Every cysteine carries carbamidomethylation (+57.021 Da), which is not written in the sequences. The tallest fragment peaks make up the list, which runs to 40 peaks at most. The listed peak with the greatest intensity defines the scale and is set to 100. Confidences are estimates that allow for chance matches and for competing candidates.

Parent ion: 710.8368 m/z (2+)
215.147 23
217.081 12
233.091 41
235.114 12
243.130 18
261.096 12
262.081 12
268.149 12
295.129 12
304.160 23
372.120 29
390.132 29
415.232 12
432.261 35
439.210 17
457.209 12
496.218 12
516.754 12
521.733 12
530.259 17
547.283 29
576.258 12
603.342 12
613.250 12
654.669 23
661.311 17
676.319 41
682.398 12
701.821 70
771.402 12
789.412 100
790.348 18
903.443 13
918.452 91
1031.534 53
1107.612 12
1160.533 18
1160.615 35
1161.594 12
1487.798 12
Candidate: EMELELEDERK, 0.99
Modified residues: none; Error: +2.7 ppm; Explained intensity: 54%; Cleavages seen: 6 of 10; Residues the ladder does not order: E1-E3, E9-K11
Labelled peaks: 789.412 (y6) | 918.452 (y7) | 701.821 (precursor-H2O²⁺) | 1031.534 (y8) | 676.319 (y5) | 432.261 (y3) | 372.120 (b3-H2O) | 390.132 (b3) | 547.283 (y4) | 530.259 (y4-NH3) | 415.232 (y3-NH3) | 771.402 (y6-H2O)

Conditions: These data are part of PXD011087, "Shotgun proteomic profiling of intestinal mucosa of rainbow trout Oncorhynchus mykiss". Origin (species): Oncorhynchus mykiss. Sample details: material: posterior intestinal mucosa; treatment: Yersinia ruckeri biotype 1 (CSF007-82) bath exposure; time: 3 days post exposure; extract: FASP tryptic digest. Proteins were cut into peptides with trypsin. Instrument = TripleTOF 5600.